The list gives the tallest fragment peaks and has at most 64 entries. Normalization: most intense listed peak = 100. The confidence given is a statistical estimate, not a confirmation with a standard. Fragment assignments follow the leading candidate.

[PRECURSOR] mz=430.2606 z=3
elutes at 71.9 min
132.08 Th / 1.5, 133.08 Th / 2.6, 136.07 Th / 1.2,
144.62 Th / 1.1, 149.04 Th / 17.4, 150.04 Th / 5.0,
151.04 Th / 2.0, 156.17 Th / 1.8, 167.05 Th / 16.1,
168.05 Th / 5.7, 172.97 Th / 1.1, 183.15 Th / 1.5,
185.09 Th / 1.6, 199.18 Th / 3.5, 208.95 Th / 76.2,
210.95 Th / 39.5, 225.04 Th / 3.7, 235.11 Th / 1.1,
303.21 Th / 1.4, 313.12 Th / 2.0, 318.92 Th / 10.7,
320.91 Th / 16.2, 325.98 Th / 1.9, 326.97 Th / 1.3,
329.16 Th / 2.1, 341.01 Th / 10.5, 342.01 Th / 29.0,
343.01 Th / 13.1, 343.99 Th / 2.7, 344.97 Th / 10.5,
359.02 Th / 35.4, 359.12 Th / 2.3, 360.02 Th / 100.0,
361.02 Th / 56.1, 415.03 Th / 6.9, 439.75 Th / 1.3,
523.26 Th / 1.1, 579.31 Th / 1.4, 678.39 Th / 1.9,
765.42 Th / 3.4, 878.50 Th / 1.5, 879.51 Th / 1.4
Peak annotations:
- 303.21: y2
- 579.31: y4
- 678.39: y5
- 765.42: y6
- 878.50: y7
- 439.75: y7(2+)
- 199.18: a2
ID: LISPLSVFEKR
Confidence: 90%
Mods: none | Molecular formula: C60H101N15O16 | Precursor error: +3.8 ppm | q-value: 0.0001

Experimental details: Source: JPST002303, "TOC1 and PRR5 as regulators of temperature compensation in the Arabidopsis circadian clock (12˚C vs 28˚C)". Organism(s): Arabidopsis thaliana. Enzyme: trypsin. The fragmentation method was HCD, and the measurements were made on Orbitrap Exploris 480.